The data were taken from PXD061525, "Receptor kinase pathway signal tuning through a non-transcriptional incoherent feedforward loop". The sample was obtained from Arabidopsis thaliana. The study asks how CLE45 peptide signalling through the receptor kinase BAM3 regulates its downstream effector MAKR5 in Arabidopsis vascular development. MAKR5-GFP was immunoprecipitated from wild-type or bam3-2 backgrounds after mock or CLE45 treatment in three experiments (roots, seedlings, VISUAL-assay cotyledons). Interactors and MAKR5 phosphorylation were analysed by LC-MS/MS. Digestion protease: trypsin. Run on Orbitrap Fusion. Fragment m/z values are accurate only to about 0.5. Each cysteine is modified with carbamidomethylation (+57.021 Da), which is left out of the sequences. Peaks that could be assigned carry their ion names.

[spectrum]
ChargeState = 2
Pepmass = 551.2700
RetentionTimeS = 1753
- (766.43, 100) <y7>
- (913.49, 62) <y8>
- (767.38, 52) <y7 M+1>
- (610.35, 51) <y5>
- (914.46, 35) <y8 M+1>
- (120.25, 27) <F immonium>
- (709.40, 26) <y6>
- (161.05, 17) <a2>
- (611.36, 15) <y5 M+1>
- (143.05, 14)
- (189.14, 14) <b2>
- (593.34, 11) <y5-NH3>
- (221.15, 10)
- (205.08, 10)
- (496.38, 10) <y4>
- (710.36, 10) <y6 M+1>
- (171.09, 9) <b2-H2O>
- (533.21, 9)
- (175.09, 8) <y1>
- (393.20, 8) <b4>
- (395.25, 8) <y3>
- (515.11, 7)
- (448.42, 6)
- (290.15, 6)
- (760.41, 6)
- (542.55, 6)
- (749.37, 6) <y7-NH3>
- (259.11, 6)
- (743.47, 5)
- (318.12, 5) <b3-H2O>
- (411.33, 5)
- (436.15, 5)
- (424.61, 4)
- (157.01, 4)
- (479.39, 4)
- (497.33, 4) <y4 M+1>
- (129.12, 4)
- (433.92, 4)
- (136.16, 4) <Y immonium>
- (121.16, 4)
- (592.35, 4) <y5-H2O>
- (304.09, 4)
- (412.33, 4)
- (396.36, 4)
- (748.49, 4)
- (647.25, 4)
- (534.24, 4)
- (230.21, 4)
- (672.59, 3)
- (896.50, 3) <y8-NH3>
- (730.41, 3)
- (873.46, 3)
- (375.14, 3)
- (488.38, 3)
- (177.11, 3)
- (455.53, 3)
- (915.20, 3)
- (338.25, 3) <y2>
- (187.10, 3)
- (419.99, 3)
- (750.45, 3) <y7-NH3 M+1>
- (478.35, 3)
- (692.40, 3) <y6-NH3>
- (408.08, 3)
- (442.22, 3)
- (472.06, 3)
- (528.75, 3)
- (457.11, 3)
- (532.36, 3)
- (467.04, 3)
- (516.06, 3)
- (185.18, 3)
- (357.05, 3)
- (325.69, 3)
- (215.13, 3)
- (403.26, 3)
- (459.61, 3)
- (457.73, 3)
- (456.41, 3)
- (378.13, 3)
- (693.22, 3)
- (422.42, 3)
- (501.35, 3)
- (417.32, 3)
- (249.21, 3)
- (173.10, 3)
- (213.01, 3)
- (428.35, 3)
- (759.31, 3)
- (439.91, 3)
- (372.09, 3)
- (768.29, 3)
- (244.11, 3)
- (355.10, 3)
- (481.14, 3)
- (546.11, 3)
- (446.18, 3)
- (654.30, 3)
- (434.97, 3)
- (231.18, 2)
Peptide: STFGVNTGYR
Conf.: secure, 99%
Mods: none
Calculated mass: 1100.5251 Da
Error: +0.3 ppm
Explained intensity: 64%
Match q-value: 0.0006